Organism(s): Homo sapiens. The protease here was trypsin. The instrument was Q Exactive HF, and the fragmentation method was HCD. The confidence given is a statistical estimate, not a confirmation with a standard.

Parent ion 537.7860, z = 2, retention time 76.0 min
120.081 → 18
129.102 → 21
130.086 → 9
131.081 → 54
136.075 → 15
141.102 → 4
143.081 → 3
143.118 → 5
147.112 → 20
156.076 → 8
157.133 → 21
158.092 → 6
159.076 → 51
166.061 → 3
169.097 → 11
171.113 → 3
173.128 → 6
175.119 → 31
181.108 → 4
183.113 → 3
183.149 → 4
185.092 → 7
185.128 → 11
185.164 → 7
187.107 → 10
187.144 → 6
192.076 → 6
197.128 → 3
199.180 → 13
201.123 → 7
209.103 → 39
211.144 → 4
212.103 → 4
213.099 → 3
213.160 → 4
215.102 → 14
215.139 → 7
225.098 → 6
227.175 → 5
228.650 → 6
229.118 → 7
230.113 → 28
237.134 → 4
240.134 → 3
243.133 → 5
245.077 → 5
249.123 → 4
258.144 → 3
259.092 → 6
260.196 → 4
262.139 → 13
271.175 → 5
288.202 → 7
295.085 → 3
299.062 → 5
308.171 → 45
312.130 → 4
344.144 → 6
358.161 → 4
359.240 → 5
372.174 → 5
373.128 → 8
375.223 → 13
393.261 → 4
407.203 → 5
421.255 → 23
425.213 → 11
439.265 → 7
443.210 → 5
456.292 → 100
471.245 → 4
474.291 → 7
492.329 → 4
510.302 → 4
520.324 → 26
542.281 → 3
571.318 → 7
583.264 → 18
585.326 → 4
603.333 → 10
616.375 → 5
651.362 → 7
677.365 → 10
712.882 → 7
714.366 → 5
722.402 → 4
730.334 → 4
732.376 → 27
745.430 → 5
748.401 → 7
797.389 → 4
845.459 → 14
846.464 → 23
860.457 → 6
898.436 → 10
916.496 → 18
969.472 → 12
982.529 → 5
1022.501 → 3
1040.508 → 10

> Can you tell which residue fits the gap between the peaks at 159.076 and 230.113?
With a residue mass of 71.037, alanine (A) matches the gap of 71.037.

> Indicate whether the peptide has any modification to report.
No modification to report.

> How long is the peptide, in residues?
Residues: 10.

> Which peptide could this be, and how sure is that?
1) SAALEEVLDK (0.99)

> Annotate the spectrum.
131.081 (a2) | 159.076 (b2) | 230.113 (b3) | 732.376 (y6) | 129.102 (y1-H2O) | 147.112 (y1) | 916.496 (y8) | 845.459 (y7) | 262.139 (y2) | 375.223 (y3) | 603.333 (y5) | 130.086 (y1-NH3) | 474.291 (y4) | 443.210 (internal ALEE) | 714.366 (y6-H2O) | 372.174 (internal LEE) | 358.161 (internal EEV) | 471.245 (internal LEEV) | 212.103 (b3-H2O) | 585.326 (y5-H2O)
Likely co-fragmented peptide: AHVIVMAATNRPNSIDPALR [z=4] - 175.119 (y1) | 209.103 (b2) | 288.202 (y2) | 308.171 (b3) | 359.240 (y3) | 421.255 (b4) | 456.292 (y4) | 520.324 (b5) | 571.318 (y5) | 651.362 (b6) | 722.402 (b7) | 982.529 (y9)